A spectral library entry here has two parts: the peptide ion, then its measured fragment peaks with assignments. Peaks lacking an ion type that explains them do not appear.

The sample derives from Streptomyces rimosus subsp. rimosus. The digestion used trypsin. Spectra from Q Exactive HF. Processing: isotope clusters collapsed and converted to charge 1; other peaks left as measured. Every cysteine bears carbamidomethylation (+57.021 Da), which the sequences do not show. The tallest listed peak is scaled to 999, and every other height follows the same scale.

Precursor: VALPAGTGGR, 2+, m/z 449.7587
70.07|535 = imm P
72.08|470 = imm V
74.06|61 = imm T
86.10|999 = imm L/I
101.07|71 = int(AG-CO)
112.09|59 = imm R-NH3
129.07|29 = int(AG)
141.10|140 = int(PA-CO)
143.12|225 = a2
158.09|79 = y1-NH3
169.10|148 = int(PA)
171.11|276 = b2
175.12|327 = y1
447.23|95 = y5
518.27|120 = y6
615.32|752 = y7
Posterior probability: 0.98

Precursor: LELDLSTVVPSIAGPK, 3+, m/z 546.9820
129.10|149 = y1-H2O
215.14|188 = a2
226.16|76 = y2-H2O
243.14|106 = b2
244.17|144 = y2
301.19|135 = y3
335.20|208 = y7(2+)
372.23|81 = y4
471.25|109 = b4
485.31|73 = y5
669.40|999 = y7
768.46|126 = y8
Posterior probability: 0.99

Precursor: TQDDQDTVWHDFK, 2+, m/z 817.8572
129.10|472 = y1-H2O
147.11|345 = y1
212.10|213 = b2-H2O
230.11|895 = b2
294.18|629 = y2
345.14|270 = b3
409.21|500 = y3
546.27|847 = y4
732.35|999 = y5
831.41|202 = y6
932.47|408 = y7
1047.49|424 = y8
1290.59|236 = y10
1405.61|623 = y11
Posterior probability: 0.99

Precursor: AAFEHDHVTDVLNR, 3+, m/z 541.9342
115.09|494 = a2
120.08|898 = imm F
143.08|232 = b2
158.09|52 = y1-NH3
175.12|289 = y1
249.12|75 = int(FE-CO)
253.09|312 = int(HD)
272.14|93 = b3-H2O
277.12|78 = int(FE)
289.16|73 = y2
364.13|82 = int(EHD-H2O)
382.14|78 = int(EHD)
385.22|61 = y3-NH3
402.25|239 = y3
414.18|69 = int(FEH)
501.32|569 = y4
529.20|87 = int(FEHD)
616.34|396 = y5
671.28|106 = b6
717.39|999 = y6
780.34|336 = a7
808.34|395 = b7
816.46|340 = y7
953.52|434 = y8
1068.55|311 = y9
1187.59|105 = y10-H2O
1205.60|326 = y10
1316.64|242 = y11-H2O
1334.65|150 = y11
1463.70|72 = y12-H2O
1481.72|434 = y12
1552.75|160 = y13
Posterior probability: 0.99

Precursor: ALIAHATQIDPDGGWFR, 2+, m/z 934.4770
157.13|41 = a2
159.09|19 = imm W
175.12|84 = y1
181.11|43 = int(AH-CO)
185.13|124 = b2
209.10|161 = int(AH)
280.14|57 = int(AHA)
298.21|129 = b3
305.16|18 = y2-NH3
322.19|50 = y2
369.25|50 = b4
393.23|47 = int(IAHA)
478.32|138 = a5
506.31|175 = b5
549.35|43 = a6
577.35|177 = b6
622.31|437 = y5
660.38|18 = b7-H2O
678.40|65 = b7
788.45|19 = b8-H2O
806.45|76 = b8
817.37|30 = y7-NH3
834.39|999 = y7
919.54|62 = b9
949.42|147 = y8
1016.55|24 = b10-H2O
1034.57|156 = b10
1062.50|109 = y9
1190.56|111 = y10
1246.65|27 = b12
1273.60|22 = y11-H2O
1291.61|377 = y11
1344.64|42 = y12-H2O
1362.65|423 = y12
1481.69|82 = y13-H2O
1499.71|371 = y13
1552.73|27 = y14-H2O
1570.75|149 = y14
1683.83|28 = y15
1796.92|17 = y16
Posterior probability: 0.99